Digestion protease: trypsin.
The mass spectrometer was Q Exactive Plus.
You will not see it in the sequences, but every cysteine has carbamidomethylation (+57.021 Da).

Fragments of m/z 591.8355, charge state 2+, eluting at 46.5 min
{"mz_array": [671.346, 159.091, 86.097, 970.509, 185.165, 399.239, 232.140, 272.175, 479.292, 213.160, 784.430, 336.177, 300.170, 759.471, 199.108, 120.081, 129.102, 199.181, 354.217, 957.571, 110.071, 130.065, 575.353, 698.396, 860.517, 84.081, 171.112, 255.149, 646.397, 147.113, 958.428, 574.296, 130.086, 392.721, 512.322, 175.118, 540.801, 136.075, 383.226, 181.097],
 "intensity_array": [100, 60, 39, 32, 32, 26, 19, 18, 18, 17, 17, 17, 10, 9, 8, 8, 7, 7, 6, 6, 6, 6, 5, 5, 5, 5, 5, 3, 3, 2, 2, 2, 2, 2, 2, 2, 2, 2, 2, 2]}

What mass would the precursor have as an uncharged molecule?
Neutral mass = 2 × (m/z − 1.00728) = 1181.656 Da.

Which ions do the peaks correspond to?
[(175.118, "y1+ +R"), (232.140, "y2+ +G"), (574.296, "y5+ +NID"), (671.346, "y6+ +P"), (336.177, "y6++"), (784.430, "y7+ +L"), (392.721, "y7++"), (970.509, "y8+ +W"), (213.160, "b2+ +VL"), (399.239, "b3+ +W"), (512.322, "b4+ +L"), (185.165, "a2+"), (272.175, "int(LW-CO)"), (300.170, "int(LW)"), (86.097, "immonium L/I"), (159.091, "immonium W")]

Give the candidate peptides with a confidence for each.
VLWLPNIDGR, near certain